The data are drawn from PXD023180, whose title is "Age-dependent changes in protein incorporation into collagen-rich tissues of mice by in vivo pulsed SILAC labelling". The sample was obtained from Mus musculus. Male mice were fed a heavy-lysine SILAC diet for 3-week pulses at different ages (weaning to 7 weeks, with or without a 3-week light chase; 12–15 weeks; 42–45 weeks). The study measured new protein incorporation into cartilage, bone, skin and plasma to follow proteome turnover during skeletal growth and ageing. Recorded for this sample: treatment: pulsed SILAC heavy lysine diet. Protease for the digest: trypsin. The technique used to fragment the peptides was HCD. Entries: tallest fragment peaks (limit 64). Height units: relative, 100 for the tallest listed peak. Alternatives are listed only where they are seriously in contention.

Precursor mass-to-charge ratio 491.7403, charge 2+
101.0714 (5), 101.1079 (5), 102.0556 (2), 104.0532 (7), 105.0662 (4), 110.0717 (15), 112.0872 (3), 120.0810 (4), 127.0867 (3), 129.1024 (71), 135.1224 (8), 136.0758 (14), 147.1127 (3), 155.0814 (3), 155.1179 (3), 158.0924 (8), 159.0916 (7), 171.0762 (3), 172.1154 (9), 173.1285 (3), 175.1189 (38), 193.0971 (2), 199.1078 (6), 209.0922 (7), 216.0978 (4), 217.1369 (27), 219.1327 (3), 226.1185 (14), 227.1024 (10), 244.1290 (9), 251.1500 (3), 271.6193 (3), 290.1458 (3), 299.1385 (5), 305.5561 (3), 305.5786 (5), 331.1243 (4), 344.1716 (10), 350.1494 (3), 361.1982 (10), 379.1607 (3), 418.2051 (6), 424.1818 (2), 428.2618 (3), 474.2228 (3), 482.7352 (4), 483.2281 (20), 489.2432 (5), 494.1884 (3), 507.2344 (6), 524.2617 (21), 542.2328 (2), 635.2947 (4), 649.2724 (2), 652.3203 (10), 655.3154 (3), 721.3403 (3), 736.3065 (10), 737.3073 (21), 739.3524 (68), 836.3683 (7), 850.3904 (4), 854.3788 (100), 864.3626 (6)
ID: KDSQYWR
Match probability: 0.99
Chemical formula: C44H63N13O13
Precursor mass error: -0.8 ppm
Share of listed intensity explained: 59%
Backbone bonds with an ion: 6 of 6
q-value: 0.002
Source protein: Proteoglycan 4 (Prg4, Q9JM99)
Residues: 861-867
Neutral mass: 981.466 Da
Ion assignments:
101.0714 imm(Q)
101.1079 a1
112.0872 imm(R-NH3)
136.0758 imm(Y)
158.0924 y1-NH3
159.0916 imm(W)
175.1189 y1
216.0978 internal SQ
226.1185 b2-H2O
227.1024 b2-NH3
244.1290 b2
331.1243 internal DSQ
344.1716 y2-NH3
350.1494 internal YW
361.1982 y2
379.1607 internal SQY
482.7352 precursor-H2O(2+)
483.2281 precursor-NH3(2+)
494.1884 internal DSQY
507.2344 y3-NH3
524.2617 y3
635.2947 y4-NH3
652.3203 y4
721.3403 y5-H2O
739.3524 y5
836.3683 y6-H2O
854.3788 y6